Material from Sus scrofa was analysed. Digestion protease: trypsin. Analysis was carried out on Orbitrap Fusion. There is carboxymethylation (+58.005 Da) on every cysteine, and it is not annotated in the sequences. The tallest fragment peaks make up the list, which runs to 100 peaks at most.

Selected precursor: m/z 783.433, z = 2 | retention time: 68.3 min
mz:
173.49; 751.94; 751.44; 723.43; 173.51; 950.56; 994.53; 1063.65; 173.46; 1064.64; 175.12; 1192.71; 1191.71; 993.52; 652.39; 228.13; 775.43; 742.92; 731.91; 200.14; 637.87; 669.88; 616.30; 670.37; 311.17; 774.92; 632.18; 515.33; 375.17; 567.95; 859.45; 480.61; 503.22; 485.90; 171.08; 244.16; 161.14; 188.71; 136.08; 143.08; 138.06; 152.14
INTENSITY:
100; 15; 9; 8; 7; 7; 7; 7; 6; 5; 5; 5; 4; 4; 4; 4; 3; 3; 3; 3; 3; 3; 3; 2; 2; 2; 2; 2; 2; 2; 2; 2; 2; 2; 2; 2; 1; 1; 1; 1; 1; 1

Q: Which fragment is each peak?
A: {"175.12": "y1 +R", "515.33": "y4 +NIL", "652.39": "y5 +H", "723.43": "y6 +A", "950.56": "y8 +NL", "1063.65": "y9 +L", "1191.71": "y10 +Q", "228.13": "b2 +NL", "375.17": "b3 +M(ox)", "503.22": "b4 +Q", "616.30": "b5 +L", "311.17": "b3-CH4SO", "200.14": "a2", "751.44": "p-CH4SO(2+)", "774.92": "p-NH3(2+)", "751.94": "p-CH4SO(2+) 13C", "775.43": "p-NH3(2+) 13C", "1192.71": "y10 13C"}

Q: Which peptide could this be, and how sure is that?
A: NLM(ox)QLNLAHNILR (99%)

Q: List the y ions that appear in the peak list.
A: y1, y4, y5, y6, y8, y9 and y10.